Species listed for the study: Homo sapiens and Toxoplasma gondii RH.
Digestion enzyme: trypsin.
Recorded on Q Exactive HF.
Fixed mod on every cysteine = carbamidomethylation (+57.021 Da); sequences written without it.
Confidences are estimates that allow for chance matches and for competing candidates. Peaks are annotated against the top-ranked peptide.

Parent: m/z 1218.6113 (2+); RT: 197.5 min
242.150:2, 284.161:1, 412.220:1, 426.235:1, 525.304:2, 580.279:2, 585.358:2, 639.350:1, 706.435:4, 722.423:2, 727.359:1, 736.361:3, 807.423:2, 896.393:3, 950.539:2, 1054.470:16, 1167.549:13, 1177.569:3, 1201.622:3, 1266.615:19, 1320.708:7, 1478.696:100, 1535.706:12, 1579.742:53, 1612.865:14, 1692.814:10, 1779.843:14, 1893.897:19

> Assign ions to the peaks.
580.279 = y4, 736.361 = y6 +GV, 896.393 = y7 +C, 1054.470 = y9 +GT, 1167.549 = y10 +L, 1266.615 = y11 +V, 1478.696 = y13 +PD, 1579.742 = y14 +T, 1692.814 = y15 +I, 1779.843 = y16 +S, 1893.897 = y17 +N, 242.150 = b2 +IQ, 426.235 = b4-18, 525.304 = b5-18, 639.350 = b6-18, 727.359 = b7-17

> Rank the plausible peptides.
IQTTVNSITPDVLGTCGVFEER
How sure: high, 99%

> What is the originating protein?
T-complex protein 1 subunit eta (BN1205_054440, A0A125YFZ4, Toxoplasma gondii), residues 332 to 353.

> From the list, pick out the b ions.
b2.

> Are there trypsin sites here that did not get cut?
No missed cleavages.